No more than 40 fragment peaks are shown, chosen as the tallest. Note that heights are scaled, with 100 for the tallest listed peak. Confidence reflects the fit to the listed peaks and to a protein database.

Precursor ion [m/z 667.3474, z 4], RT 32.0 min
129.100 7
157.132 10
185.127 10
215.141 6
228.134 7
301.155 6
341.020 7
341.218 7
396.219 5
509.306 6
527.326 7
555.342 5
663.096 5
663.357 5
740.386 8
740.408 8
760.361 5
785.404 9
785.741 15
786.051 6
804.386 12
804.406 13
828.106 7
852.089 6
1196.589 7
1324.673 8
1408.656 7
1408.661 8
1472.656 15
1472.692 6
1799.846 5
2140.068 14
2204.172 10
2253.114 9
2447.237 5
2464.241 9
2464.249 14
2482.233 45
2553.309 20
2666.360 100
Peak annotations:
a2: 157.132
b2: 185.127
LLN internal: 341.218
b4-H2O: 396.219
b5-H2O: 509.306
b5: 527.326
precursor-NH3++++: 663.096
y21+++: 785.404
y21+++ 13C: 785.741
y7: 804.386
y13-CH4SO: 1408.656
y13: 1472.656
y16: 1799.846
y19: 2140.068
y20: 2253.114
y22-H2O: 2464.241
y22: 2482.233
y23: 2553.309
precursor: 2666.360
Shortlist:
1. IAQTLLNLAKQPDAM[+15.9949]THPDGM[+15.9949]QIK, 90%
Modifications: oxidation on M15 and oxidation on M21
Formula: C114H192N32O37S2
Monoisotopic mass: 2665.3568 Da
Explained intensity: 67%
Bonds covered: 8 of 23
From protein: cAMP-activated global transcriptional regulator CRP (crp, P0ACK0)
Residues: 144-167
Species: Escherichia coli
Observed mass: 2665.360 Da
Order not fixed by the main ion series: L6-L8, A9-Q11, P12-H17, P18-K24

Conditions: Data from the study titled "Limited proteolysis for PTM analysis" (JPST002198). Protein digestion was performed with trypsin. Data were collected on TripleTOF 5600.